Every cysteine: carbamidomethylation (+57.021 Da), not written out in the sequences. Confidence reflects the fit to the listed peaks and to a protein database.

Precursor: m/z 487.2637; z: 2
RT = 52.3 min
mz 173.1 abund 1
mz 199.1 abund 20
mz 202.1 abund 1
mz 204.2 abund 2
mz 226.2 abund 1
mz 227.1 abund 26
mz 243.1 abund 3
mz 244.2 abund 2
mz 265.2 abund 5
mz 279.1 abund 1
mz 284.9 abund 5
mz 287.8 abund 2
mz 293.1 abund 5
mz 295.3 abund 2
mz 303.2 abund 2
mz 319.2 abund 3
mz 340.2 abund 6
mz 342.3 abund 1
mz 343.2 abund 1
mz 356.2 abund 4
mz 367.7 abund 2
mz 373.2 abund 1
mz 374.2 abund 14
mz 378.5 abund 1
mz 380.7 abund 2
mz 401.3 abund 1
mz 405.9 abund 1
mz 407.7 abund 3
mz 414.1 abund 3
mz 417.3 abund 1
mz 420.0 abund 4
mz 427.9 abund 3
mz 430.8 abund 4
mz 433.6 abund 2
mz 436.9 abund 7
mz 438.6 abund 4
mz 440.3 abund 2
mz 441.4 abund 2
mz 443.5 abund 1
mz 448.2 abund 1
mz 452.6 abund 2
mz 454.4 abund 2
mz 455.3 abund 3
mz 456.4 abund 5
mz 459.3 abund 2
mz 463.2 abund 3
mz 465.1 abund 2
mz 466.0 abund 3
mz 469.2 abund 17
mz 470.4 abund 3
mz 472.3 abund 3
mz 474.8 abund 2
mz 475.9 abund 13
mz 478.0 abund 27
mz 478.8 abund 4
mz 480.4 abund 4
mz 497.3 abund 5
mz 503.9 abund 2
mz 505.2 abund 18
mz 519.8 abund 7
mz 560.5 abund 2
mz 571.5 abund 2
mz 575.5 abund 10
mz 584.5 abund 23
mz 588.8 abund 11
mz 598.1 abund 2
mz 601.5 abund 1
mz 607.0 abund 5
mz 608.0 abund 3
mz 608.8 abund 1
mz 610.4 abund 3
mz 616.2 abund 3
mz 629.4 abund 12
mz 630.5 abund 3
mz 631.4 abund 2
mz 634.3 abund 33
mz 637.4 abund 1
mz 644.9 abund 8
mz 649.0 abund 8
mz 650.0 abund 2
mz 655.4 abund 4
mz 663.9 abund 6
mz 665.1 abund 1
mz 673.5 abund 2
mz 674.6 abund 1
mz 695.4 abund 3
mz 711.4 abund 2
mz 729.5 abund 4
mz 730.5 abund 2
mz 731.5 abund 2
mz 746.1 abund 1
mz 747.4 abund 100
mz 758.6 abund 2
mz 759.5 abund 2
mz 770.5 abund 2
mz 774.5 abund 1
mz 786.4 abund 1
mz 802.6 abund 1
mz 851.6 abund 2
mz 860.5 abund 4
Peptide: LLIEGEN(+0.98)GK
Estimated probability: 0.99
PTMs: deamidation on N7
Molecular formula: C42H72N10O16
Error: +0.1 ppm
Explained intensity: 45%
Cleavages seen: 6 of 8
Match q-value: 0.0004
Protein: Dihydrolipoyl dehydrogenase (acoL, O34324)
Position in protein: 120-128
Taxon: Bacillus subtilis
Neutral mass: 972.513 Da
Residues the ladder does not order: G5-E6, G8-K9
Assignments:
204.2	y2
319.2	y3
505.2	y5
634.3	y6
747.4	y7
374.2	y7(2+)
860.5	y8
227.1	b2
340.2	b3
469.2	b4
655.4	b6
770.5	b7
616.2	y6-H2O
199.1	a2
470.4	b4+i

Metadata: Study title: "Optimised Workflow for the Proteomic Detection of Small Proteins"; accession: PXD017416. The material is from Bacillus subtilis subsp. subtilis str. 168. Recorded for this sample: strain: 168 trp+; material: cells; extract: trypsin digest; method: LTQ Orbitrap Elite, CID. Protein cleavage by trypsin. Spectra were acquired by CID fragmentation. Expect fragment mass errors of up to 0.5 m/z.